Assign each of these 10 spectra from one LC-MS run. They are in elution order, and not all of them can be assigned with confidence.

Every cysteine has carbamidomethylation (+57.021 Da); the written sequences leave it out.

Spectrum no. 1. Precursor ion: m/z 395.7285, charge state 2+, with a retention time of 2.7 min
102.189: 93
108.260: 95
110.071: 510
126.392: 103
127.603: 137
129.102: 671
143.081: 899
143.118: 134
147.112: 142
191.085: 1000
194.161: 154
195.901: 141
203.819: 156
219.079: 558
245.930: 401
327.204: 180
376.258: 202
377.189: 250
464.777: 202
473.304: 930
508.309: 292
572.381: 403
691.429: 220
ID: SMVPTKK
Probability: 80%
Identified fragments:
y1-18	129.102
y1	147.112
a2	191.085
b2	219.079
internal-PTK	327.204
y3	376.258
y4	473.304
y5	572.381

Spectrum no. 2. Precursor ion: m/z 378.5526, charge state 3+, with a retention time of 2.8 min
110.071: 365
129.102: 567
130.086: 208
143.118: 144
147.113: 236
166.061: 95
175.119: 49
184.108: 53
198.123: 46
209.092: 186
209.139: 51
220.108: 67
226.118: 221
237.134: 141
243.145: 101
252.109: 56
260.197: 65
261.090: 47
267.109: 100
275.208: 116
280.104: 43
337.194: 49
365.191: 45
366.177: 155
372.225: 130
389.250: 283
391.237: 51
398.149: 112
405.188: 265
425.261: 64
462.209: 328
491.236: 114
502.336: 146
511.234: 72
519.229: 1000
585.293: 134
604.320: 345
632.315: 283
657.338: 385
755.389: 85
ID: not identified

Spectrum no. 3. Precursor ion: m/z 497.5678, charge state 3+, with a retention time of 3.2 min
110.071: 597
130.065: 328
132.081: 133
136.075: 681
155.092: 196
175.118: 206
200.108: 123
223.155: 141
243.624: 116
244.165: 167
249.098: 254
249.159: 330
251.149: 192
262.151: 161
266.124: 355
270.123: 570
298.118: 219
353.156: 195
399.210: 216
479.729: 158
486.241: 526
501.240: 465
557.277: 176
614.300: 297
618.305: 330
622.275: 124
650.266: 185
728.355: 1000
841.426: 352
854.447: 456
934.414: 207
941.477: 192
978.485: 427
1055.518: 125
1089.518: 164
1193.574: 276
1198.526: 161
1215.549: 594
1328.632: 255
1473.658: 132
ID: unknown

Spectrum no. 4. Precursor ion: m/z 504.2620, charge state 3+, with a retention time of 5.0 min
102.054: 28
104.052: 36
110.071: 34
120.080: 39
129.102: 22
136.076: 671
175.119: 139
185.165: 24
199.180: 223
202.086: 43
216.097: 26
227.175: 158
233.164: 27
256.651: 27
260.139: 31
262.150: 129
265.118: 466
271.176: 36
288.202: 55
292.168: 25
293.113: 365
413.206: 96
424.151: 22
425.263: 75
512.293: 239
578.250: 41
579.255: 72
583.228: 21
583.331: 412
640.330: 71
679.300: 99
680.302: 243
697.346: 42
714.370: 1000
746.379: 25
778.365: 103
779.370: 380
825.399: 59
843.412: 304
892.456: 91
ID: unassigned

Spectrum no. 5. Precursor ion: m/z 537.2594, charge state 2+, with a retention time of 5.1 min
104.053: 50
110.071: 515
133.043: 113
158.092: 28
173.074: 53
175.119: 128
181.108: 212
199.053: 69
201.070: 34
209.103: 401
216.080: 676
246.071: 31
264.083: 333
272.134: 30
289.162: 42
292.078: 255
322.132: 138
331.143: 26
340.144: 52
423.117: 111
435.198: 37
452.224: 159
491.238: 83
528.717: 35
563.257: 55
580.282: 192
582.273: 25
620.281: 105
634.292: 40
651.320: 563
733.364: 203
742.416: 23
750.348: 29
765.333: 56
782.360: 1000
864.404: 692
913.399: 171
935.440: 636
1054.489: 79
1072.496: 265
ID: unidentified
Several fragments fit a peptide of similar m/z: HAMLEMNAR/2 at m/z 536.75, with y1 175.119, b2 209.103, b3 340.144, y4 491.238, b5 582.273, y5 620.281, y6 733.364, y7 864.404, y8 935.440

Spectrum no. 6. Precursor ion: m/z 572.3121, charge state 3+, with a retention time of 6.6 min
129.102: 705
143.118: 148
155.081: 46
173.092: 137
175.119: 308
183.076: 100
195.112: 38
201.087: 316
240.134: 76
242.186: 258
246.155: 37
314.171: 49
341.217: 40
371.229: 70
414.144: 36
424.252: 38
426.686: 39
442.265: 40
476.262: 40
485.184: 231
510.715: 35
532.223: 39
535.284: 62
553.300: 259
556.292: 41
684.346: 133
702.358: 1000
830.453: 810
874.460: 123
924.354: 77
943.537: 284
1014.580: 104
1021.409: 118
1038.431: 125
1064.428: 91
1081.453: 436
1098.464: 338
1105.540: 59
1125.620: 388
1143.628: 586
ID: unidentified

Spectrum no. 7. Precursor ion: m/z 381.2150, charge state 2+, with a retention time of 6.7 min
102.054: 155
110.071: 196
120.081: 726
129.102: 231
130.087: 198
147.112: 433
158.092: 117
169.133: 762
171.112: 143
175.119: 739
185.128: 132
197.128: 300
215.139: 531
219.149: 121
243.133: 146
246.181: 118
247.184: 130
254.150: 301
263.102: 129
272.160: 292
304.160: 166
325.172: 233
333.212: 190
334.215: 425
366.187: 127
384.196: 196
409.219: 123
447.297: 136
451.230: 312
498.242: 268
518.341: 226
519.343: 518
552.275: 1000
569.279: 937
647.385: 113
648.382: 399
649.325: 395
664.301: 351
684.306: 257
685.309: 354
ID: unknown

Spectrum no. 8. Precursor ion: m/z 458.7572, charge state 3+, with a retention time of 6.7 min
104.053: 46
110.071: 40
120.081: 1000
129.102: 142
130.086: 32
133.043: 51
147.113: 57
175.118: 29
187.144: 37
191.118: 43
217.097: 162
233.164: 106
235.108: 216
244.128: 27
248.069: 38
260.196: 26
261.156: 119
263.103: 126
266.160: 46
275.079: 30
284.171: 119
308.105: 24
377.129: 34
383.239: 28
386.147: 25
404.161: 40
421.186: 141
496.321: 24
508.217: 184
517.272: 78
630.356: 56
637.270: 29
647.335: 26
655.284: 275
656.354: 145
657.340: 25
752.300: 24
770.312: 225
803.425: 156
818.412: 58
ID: unassigned

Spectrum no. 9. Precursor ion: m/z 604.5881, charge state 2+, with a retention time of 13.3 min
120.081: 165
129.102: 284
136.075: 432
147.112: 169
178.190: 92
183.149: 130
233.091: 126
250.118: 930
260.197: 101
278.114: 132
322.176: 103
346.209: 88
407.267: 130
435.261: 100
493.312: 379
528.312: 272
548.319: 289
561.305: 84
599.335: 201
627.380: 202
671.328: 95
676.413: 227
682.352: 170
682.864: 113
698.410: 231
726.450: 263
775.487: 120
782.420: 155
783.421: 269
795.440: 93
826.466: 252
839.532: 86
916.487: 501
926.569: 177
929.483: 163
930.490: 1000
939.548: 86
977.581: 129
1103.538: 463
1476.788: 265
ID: unassigned

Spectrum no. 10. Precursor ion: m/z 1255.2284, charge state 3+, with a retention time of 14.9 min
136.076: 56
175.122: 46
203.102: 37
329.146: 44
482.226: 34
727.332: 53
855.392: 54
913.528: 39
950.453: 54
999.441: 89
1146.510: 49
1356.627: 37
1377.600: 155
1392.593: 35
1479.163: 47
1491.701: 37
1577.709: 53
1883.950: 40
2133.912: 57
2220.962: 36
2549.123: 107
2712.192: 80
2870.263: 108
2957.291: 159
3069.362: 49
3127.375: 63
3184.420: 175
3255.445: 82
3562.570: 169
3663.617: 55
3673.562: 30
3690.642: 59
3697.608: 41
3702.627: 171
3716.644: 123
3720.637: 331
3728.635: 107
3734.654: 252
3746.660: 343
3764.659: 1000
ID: no reliable match

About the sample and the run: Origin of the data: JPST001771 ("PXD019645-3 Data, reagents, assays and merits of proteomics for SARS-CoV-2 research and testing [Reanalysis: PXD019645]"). Recorded for this sample: material: cells. Digestion was done with trypsin. The mass spectrometer used for acquisition was Orbitrap Fusion Lumos.